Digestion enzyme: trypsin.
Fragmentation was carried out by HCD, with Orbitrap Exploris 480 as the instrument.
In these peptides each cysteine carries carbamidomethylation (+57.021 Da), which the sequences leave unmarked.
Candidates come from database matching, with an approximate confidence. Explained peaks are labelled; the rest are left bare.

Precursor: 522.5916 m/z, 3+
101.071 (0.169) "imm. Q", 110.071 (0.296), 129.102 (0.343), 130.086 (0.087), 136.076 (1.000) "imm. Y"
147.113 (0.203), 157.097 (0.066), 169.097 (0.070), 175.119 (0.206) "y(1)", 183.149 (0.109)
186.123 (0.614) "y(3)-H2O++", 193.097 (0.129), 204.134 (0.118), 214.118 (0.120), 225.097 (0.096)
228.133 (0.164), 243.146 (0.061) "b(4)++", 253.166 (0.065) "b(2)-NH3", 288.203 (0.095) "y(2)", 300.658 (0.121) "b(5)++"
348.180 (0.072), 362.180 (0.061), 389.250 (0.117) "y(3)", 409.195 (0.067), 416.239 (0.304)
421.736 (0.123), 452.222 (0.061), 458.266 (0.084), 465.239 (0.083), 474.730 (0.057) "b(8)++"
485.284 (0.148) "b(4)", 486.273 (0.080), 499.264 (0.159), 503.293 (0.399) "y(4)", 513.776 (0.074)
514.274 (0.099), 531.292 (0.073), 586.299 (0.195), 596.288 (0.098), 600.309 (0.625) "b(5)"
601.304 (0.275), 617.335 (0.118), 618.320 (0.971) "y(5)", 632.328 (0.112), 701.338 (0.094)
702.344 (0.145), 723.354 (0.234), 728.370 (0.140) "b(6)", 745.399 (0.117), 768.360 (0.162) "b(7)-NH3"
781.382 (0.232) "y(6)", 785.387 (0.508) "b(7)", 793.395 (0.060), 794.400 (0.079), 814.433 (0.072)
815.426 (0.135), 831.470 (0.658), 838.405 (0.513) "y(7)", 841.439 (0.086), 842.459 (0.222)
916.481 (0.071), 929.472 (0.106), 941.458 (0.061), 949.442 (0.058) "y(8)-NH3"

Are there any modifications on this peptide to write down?
Nope.

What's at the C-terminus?
Arginine (R)

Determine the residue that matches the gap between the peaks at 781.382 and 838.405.
For a gap of 57.023, the match is glycine (G), with residue mass 57.021.

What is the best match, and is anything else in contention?
- LRNTDQGYDNTLR	99%
Likely co-fragmented peptide: RLNDSHPIEEVGAK (3+), giving 147.113 y(1) | 499.264 b(4) | 632.328 y(6) | 723.354 b(6) | 842.459 y(8)